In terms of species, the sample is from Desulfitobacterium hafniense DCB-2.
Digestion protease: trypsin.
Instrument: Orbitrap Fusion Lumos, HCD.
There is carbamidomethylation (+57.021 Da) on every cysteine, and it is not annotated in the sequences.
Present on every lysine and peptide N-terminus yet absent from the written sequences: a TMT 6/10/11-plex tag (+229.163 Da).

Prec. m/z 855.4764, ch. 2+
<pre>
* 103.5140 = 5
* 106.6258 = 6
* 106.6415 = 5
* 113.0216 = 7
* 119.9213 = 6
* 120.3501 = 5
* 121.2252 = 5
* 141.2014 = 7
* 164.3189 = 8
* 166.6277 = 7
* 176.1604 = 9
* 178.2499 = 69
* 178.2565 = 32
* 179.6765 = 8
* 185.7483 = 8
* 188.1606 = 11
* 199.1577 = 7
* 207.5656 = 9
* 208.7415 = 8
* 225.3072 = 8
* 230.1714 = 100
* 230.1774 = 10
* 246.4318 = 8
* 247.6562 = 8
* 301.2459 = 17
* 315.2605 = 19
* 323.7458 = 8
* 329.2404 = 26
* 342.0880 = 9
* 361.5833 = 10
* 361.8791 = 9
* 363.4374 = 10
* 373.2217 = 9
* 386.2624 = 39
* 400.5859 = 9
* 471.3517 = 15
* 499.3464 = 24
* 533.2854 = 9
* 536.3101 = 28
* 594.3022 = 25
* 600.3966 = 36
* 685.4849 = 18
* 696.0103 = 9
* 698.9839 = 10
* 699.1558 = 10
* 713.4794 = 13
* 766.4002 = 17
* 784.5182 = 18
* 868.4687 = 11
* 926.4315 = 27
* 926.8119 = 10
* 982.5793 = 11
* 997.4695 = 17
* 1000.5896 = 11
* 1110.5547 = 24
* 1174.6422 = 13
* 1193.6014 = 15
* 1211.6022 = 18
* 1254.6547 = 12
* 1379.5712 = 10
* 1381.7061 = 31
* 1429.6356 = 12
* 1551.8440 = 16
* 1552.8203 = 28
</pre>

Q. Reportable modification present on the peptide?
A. No modification to report.

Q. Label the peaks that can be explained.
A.
230.17	cleaved tag
301.25	a1
329.24	b1
386.26	b2
471.35	a3
499.35	b3
536.31	y2
600.40	b4
685.48	a5
713.48	b5
766.40	y4
784.52	b6
926.43	y5
997.47	y6
1110.55	y7
1174.64	b9
1193.60	y8-H2O
1211.60	y8
1381.71	y10

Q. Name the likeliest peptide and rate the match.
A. VGITLACTECK [firm]

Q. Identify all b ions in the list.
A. b1, b2, b3, b4, b5, b6 and b9.

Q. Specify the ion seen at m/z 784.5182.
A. You are looking at b6 at m/z 784.5182, which corresponds to the first 6 residues (VGITLA), charge 1+.

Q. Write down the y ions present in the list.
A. y2, y4, y5, y6, y7, y8 and y10.